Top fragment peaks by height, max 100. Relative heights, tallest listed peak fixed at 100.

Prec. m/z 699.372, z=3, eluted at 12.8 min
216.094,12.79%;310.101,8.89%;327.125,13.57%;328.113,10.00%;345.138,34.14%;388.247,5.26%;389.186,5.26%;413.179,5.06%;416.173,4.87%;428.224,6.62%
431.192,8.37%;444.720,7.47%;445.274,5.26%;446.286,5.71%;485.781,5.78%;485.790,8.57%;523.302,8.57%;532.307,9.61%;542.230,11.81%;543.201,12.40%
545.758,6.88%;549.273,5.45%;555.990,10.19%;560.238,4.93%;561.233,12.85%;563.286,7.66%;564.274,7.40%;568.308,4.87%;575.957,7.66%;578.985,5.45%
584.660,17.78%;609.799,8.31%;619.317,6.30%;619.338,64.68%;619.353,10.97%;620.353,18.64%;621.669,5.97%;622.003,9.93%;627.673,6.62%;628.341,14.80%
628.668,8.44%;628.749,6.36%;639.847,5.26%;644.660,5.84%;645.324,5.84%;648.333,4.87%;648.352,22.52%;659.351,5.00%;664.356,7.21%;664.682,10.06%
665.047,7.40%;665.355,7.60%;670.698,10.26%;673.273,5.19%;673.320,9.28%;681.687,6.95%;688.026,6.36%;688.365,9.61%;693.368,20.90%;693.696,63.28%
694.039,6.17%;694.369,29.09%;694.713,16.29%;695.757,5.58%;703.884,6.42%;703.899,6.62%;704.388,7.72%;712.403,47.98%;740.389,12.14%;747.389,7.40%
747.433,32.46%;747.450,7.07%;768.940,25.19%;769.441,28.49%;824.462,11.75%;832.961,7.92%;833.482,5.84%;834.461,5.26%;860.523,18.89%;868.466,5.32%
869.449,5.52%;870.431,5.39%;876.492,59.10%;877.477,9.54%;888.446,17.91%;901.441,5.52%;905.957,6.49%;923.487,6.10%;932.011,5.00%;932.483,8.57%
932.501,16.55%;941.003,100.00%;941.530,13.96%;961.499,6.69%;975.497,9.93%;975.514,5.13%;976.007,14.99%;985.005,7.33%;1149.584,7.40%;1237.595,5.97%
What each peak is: y4 at 445.274, y5 at 532.307, y6 at 619.338, y7 at 747.433, y8 at 860.523, y10^2+ at 523.302, y12^2+ at 648.352, y13^2+ at 712.403, y14^2+ at 768.940, y15^2+ at 832.961, y16^2+ at 876.492, y16^3+ at 584.660, y17^2+ at 941.003, y17^3+ at 627.673, b2 at 216.094, b3 at 345.138, b5 at 560.238, b6 at 673.320, b8 at 888.446, b8^2+ at 444.720, b18^2+ at 975.497, y9-H2O^2+ at 485.790, y12-NH3^2+ at 639.847, y13-NH3^2+ at 703.884, y15-NH3^2+ at 824.462, y17-H2O^2+ at 932.011, y17-NH3^2+ at 932.501, b3-H2O at 327.125, b3-NH3 at 328.113, b5-H2O at 542.230, b5-NH3 at 543.201, b8-H2O at 870.431, b10-H2O^2+ at 545.758, b11-H2O^2+ at 609.799, parent-H2O^3+ at 693.368, parent-NH3^3+ at 693.696, y13-NH3^2+ iso1 at 704.388, y14^2+ iso1 at 769.441, b18^2+ iso1 at 976.007
Hits:
#1 SQESQIKSYGQLKSSGQLK (99%)
Modifications: none; Matched intensity: 62%; Backbone bonds with an ion: 14 of 18; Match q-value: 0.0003; Measured neutral mass: 2095.094 Da; Residues the ladder does not order: S1-Q2, G10-Q11, G16-L18

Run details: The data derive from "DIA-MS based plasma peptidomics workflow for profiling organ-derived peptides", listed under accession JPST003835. Species: Mus musculus. Sample details: material: muscle; extract: endogenous peptide extract. The peptides were measured without protease digestion. Instrument for these spectra: timsTOF HT.